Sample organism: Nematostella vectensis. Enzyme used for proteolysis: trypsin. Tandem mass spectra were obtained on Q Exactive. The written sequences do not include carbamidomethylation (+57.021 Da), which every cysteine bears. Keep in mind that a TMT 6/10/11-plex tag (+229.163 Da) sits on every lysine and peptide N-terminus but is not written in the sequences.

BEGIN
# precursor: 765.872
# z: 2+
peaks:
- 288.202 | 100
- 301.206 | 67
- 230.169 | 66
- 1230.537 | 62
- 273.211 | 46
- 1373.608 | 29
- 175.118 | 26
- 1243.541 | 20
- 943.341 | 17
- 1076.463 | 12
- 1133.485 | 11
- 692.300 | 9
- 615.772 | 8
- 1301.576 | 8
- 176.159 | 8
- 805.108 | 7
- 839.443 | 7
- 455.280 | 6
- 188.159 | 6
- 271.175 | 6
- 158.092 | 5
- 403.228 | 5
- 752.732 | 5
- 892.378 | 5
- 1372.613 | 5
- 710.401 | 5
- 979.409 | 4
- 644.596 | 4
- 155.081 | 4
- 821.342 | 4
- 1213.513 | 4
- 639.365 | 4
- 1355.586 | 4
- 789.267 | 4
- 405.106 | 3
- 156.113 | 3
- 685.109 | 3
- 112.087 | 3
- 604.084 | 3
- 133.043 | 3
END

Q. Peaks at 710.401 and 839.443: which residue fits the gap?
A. The peaks are 129.042 apart, matching glutamate (E) with residue mass 129.043.

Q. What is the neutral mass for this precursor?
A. The m/z less the proton mass (1.00728), all multiplied by 2, is 1529.729 Da.

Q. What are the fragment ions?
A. 175.118 y1; 288.202 y2; 403.228 y3; 692.300 y5; 821.342 y6; 892.378 y7; 979.409 y8; 1076.463 y9; 1133.485 y10; 1230.537 y11; 615.772 y11 2+; 301.206 b1; 455.280 b3; 639.365 b5; 710.401 b6; 839.443 b7; 1243.541 b10; 158.092 y1-NH3; 271.175 y2-NH3; 1213.513 y11-NH3; 273.211 a1; 155.081 int. PG; 405.106 int. CED; 112.087 imm R-NH3; 133.043 imm C(cam); 230.169 intact tag

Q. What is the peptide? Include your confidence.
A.
#1 APGPSAECEDLR - 0.99